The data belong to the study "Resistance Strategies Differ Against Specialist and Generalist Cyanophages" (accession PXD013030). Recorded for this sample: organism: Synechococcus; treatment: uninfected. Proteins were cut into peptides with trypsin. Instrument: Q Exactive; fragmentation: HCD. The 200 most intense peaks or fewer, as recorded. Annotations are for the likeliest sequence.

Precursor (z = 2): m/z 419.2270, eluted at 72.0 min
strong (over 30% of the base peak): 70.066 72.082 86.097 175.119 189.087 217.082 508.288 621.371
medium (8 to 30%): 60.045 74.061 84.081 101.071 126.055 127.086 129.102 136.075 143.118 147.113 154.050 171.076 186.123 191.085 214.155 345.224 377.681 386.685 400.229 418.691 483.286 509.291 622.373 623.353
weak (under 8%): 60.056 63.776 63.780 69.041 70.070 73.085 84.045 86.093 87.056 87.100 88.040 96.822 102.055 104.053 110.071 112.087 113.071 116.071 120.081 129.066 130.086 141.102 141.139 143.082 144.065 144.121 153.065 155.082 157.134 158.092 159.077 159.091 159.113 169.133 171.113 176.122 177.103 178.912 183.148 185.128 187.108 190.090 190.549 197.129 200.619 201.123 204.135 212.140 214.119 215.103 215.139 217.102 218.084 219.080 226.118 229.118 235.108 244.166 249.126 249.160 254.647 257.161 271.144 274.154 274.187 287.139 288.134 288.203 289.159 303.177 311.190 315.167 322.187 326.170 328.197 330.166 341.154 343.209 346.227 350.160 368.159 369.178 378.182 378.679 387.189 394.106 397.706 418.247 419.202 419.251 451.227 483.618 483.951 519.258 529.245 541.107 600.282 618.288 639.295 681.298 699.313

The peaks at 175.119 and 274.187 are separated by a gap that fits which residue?
The residue matching the gap of 99.068 is valine (V), residue mass 99.068.

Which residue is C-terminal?
The residue is arginine (R).

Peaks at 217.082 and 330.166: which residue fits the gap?
A gap of 113.084 fits leucine or isoleucine (L/I), residue mass 113.084.

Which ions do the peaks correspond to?
175.119 (y1 +R), 274.187 (y2 +V), 345.224 (y3 +A), 508.288 (y4 +Y), 254.647 (y4²⁺), 621.371 (y5 +L), 311.190 (y5²⁺), 217.082 (b2 +SE), 330.166 (b3 +L), 158.092 (y1-NH3), 257.161 (y2-NH3), 328.197 (y3-NH3), 60.045 (a1), 189.087 (a2), 143.118 (internal AV-CO), 171.113 (internal AV), 235.108 (internal YA), 72.082 (imm(V)), 84.045 (imm(E-H2O)), 86.097 (imm(L/I)), 102.055 (imm(E)), 112.087 (imm(R-NH3)), 136.075 (imm(Y)), 73.085 (imm(V)+i), 87.100 (imm(L/I)+i), 144.121 (internal AV-CO+i), 176.122 (y1+i), 190.090 (a2+i), 218.084 (b2+i), 346.227 (y3+i), 509.291 (y4+i), 622.373 (y5+i)

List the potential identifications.
SELYAVR [0.99]

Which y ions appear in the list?
y1, y2, y3, y4 and y5.

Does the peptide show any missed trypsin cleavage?
No missed cleavages.

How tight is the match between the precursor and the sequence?
The calculated m/z is 419.2269, so the error is +0.3 ppm.